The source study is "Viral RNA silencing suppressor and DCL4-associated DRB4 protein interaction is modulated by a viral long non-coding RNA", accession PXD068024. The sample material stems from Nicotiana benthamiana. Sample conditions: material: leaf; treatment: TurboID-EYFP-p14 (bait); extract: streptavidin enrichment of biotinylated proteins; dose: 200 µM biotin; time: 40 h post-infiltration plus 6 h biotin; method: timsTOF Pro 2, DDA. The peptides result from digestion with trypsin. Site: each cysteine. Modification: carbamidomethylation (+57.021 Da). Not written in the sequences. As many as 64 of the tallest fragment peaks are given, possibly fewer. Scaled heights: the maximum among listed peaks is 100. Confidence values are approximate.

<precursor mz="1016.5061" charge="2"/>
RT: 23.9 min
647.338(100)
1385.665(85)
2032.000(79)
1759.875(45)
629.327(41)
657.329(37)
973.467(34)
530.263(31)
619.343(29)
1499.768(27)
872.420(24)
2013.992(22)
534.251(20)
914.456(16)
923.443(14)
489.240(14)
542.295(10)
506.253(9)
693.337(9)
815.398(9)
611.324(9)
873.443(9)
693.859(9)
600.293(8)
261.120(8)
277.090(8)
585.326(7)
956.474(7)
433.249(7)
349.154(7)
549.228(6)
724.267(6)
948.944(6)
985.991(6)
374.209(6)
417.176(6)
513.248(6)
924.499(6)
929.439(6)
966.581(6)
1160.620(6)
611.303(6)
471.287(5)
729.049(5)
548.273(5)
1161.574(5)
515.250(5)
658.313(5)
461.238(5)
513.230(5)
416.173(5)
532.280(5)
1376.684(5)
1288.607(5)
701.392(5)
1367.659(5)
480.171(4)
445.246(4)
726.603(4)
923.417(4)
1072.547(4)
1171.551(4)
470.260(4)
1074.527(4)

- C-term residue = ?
  Arginine, symbol R.

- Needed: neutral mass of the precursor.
  Subtract 1.00728 from the m/z and multiply the result by 2: 2030.998 Da.

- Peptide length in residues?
  Length: 20 residues.

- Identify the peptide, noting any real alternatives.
  VSSPYLPESVTGGTPAANER
Chance of being right: 99%

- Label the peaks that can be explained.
  y4	489.240
y6	657.329
y8	815.398
y9	872.420
y10	973.467
y13	1288.607
y14	1385.665
y14 2+	693.337
y18 2+	923.443
b5	534.251
b6	647.338
y14-H2O	1367.659
b6-H2O	629.327
a6	619.343
precursor	2032.000
internal PYL	374.209
internal SPYL	461.238

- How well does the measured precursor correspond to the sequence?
  Calculation gives m/z 1016.5027, hence an error of +3.3 ppm.

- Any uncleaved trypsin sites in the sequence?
  Zero missed sites.